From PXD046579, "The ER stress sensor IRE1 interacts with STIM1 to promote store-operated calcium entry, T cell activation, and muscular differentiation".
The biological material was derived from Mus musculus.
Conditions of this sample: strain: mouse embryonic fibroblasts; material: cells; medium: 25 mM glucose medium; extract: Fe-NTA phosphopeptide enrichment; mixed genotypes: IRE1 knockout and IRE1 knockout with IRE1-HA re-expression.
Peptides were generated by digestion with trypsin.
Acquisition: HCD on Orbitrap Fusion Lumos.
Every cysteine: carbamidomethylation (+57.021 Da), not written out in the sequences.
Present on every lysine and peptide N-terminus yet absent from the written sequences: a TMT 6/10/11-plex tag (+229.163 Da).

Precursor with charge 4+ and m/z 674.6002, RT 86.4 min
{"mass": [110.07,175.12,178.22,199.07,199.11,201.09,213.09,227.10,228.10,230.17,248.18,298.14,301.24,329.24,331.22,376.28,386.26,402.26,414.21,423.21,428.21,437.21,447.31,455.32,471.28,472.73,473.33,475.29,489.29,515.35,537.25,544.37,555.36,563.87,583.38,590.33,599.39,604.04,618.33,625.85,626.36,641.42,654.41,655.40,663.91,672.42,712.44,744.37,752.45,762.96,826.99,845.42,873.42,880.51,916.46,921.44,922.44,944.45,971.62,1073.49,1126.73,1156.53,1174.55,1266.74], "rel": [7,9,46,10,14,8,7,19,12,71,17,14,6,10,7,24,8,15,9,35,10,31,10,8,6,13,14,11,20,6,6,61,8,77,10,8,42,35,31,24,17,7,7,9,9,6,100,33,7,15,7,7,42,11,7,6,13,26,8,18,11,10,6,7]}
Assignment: TASEGS[Phospho]EAETPEAPKQPAK, probability 99%
Mods: phosphorylation on S6 | Formula: C104[13C]12H191N25[15N]3O42P | Calculated monoisotopic mass: 2694.3722 Da | Error: -0.2 ppm | Protein match: La-related protein 7 (Larp7, Q05CL8) | Residues: 251-269 | Organism: Mus musculus | Stretches of unproven order: G5-E9
Ions assigned: 376.28 (y1 +K), 447.31 (y2 +A), 544.37 (y3 +P), 672.42 (y4 +Q), 515.35 (y5++ +K), 1126.73 (y6 +P), 563.87 (y6++), 599.39 (y7++ +A), 663.91 (y8++ +E), 712.44 (y9++ +P), 475.29 (y9+++), 762.96 (y10++ +T), 331.22 (b1 +T), 402.26 (b2 +A), 489.29 (b3 +S), 618.33 (b4 +E), 654.41 (y4-H2O), 655.40 (y4-NH3), 555.36 (y6-NH3++), 471.28 (b3-H2O), 744.37 (b6-H3PO4), 873.42 (b7-H3PO4), 944.45 (b8-H3PO4), 1073.49 (b9-H3PO4), 1174.55 (b10-H3PO4), 590.33 (a4), 199.11 (internal TP), 201.09 (internal EA), 227.10 (internal PE), 298.14 (internal PEA), 455.32 (internal PK), 583.38 (internal PKQ), 752.45 (internal PEAPK), 880.51 (internal PEAPKQ), 230.17 (tag ion)